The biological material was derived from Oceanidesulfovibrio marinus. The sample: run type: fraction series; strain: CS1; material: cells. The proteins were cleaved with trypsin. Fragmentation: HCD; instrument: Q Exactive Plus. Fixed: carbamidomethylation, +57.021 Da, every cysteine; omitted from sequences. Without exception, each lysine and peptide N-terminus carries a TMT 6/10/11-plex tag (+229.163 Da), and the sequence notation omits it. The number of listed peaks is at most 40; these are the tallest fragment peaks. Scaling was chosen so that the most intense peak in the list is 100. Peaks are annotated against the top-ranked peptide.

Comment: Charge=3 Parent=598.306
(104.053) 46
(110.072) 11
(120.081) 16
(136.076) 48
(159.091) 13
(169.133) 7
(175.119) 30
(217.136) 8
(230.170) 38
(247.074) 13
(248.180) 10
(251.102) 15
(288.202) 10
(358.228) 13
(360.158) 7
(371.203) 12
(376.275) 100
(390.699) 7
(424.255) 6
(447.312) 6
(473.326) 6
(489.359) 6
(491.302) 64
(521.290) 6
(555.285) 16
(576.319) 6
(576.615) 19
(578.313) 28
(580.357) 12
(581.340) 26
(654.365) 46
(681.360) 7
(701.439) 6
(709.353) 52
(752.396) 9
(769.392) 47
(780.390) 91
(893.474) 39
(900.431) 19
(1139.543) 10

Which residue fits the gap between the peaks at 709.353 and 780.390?
The residue matching the gap of 71.037 is alanine (A), residue mass 71.037.

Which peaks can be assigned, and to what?
* 104.053 = imm. M
* 136.076 = imm. Y
* 230.170 = tag ion
* 247.074 = int. MD
* 358.228 = b1
* 360.158 = int. LMD
* 376.275 = y1
* 491.302 = y2
* 521.290 = b2
* 578.313 = b3
* 654.365 = y3
* 681.360 = a4
* 709.353 = b4
* 752.396 = a5
* 769.392 = y4
* 780.390 = b5
* 893.474 = b6
* 900.431 = y5
* 1139.543 = b8

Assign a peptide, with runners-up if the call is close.
QYGMALMDYDK 0.99

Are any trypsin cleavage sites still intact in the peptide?
No.